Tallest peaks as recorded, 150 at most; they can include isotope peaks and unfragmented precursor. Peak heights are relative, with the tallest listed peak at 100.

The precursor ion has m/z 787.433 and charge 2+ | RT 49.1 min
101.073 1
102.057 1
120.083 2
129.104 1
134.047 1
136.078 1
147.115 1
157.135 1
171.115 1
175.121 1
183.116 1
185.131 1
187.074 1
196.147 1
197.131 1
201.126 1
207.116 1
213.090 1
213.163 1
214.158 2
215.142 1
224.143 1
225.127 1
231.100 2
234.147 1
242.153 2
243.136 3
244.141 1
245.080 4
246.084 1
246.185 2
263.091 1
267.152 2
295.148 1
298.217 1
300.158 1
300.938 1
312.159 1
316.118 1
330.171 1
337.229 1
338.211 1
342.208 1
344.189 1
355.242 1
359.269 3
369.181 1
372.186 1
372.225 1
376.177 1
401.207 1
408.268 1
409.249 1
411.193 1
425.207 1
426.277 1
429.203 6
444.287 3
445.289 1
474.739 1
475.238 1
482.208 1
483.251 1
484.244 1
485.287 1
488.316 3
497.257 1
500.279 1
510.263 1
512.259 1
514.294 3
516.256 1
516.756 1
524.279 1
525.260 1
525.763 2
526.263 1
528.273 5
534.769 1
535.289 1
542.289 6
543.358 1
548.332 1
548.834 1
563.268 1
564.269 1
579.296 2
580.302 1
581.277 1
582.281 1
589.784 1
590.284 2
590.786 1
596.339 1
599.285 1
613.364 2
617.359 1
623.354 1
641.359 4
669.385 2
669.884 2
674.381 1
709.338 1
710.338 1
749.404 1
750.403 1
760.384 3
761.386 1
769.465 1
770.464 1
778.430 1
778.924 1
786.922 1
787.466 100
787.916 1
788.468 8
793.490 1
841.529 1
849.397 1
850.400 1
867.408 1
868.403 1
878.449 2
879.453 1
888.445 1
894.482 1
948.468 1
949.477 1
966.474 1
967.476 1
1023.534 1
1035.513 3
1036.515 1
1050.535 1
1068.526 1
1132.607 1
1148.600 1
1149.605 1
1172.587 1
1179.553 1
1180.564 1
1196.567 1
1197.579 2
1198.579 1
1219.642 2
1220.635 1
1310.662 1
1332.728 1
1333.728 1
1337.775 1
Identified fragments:
  101.073 a(1)
  120.083 imm(F)
  136.078 imm(Y)
  175.121 y(1)
  214.158 a(2)
  224.143 b(2)-18
  225.127 b(2)-17
  242.153 b(2)
  298.217 int IIA
  337.229 b(3)-18
  338.211 b(3)-17
  355.242 b(3)
  372.186 y(6)-17(2+)
  408.268 b(4)-18
  409.249 b(4)-17
  426.277 b(4)
  445.289 int IAIF
  760.384 y(6)
  761.386 y(6) 13C
  778.430 parent-18(2+)
  888.445 y(7)
  1035.513 y(8)
  1036.515 y(8) 13C
  1148.600 y(9)
  1149.605 y(9) 13C
  1219.642 y(10)
  1220.635 y(10) 13C
  1332.728 y(11)
  1333.728 y(11) 13C
Likeliest peptide: QIIAIFQPHTYSR
ID confidence: 0.90
PTMs: none | Elemental formula: C73H112N20O19 | Explained intensity: 12%
Probable second peptide in the scan: EGGHTVGAGTVTEIED (2+, m/z 786.37): y(1) 134.047, b(2) 187.074, y(2) 263.091, y(3) 376.177, b(5) 482.208, b(6) 581.277, b(8) 709.338, b(10) 867.408, b(11) 966.474, b(13) 1196.567

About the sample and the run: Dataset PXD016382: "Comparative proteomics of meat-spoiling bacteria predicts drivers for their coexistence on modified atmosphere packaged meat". Conditions of this sample: material: bacterial cells; medium: meat simulation medium; time: exponential growth phase. Proteins were proteolysed with trypsin. Fragmentation was carried out by HCD, with Q Exactive HF-X as the instrument.